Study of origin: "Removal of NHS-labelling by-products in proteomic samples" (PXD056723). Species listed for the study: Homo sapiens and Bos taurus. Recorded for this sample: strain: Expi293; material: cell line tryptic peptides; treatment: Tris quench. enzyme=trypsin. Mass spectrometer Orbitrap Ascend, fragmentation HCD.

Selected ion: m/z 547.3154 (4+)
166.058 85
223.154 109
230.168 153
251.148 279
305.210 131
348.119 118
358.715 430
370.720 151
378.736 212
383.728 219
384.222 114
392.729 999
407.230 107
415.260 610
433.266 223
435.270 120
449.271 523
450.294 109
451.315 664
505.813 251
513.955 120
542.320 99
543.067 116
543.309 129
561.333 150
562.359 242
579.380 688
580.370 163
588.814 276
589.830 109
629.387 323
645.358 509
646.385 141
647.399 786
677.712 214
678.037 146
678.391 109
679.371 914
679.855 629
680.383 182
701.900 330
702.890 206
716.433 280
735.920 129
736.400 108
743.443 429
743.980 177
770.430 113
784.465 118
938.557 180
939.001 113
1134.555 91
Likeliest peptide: [TMTpro]-AGLTHLITMDLHQK[TMTpro] [leaning, 70%]; alternatively [TMTpro]-AGLTHIITMDLHQK[TMTpro] [doubtful, 30%]
These differ only by I and L, which have the same mass.
Neutral mass: 2185.232 Da
Identified fragments (first sequence): y1 (451.315) | y2 (579.380) | y3 (716.433) | y3(2+) (358.715) | y4(2+) (415.260) | y7(2+) (588.814) | y8(2+) (645.358) | y9(2+) (701.900) | y10(2+) (770.430) | y10(3+) (513.955) | b2 (433.266) | b4 (647.399) | b5 (784.465) | b5(2+) (392.729) | b6(2+) (449.271) | b7(2+) (505.813) | b10(2+) (679.371) | b11(2+) (735.920) | b4-H2O (629.387) | b5-H2O(2+) (383.728) | prec-NH3(4+) (543.067) | internal HL-CO (223.154) | internal HL (251.148) | internal TMD (348.119) | tag ion (305.210)